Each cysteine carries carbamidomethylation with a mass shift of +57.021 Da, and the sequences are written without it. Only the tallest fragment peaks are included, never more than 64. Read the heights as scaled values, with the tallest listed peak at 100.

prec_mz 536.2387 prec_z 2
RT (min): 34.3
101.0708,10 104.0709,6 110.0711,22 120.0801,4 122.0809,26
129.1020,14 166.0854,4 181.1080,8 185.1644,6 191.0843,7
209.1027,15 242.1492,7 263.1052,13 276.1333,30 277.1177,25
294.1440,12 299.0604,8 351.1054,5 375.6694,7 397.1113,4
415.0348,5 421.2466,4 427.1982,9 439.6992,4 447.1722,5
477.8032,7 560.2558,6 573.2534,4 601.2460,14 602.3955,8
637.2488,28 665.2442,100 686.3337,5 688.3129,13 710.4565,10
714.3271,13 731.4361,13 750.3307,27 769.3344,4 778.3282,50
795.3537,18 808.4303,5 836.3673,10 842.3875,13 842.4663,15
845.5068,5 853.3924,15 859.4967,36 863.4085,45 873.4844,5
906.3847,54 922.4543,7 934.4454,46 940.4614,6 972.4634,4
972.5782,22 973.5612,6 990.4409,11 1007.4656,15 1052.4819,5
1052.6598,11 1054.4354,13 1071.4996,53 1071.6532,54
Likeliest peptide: M[Oxidation]AHDGHIQF
Estimated confidence: almost certain, 99%
Calculated mass: 1070.4604 Da | Error: +2.3 ppm | Explained intensity: 44% | Backbone bonds with an ion: 4 of 8
Peak annotations: 166.0854 y1 +F; 294.1440 y2 +Q; 853.3924 y7; 427.1982 y7++; 665.2442 b6; 778.3282 b7 +I; 906.3847 b8 +Q; 276.1333 y2-H2O; 277.1177 y2-NH3; 836.3673 y7-NH3; 601.2460 b6-CH4SO; 714.3271 b7-CH4SO; 842.3875 b8-CH4SO; 191.0843 a2; 637.2488 a6; 750.3307 a7; 447.1722 internal HDGH; 101.0708 imm. Q; 110.0711 imm. H; 120.0801 imm. F

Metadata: The study looks for mycobacterial peptides presented by HLA molecules on THP-1 macrophages infected with BCG, to find new tuberculosis vaccine antigens. HLA class I (W6/32) peptides were eluted from infected cells under several conditions (live or heat-killed BCG, with or without IFN-gamma plus anti-IL10, harvested at 1 or 7 days). Each sample was split into two HPLC fraction pools. Experimental condition: organism: Homo sapiens infected with Mycobacterium bovis BCG; strain: THP-1; material: macrophage-like cells (PMA-differentiated); treatment: infection with BCG-GFP; extract: HLA class I-bound peptides (W6/32 immunoprecipitation); fraction: pooled odd HPLC fractions. Protease treatment was omitted before the peptides were measured. MS/MS acquired on Orbitrap Fusion Lumos.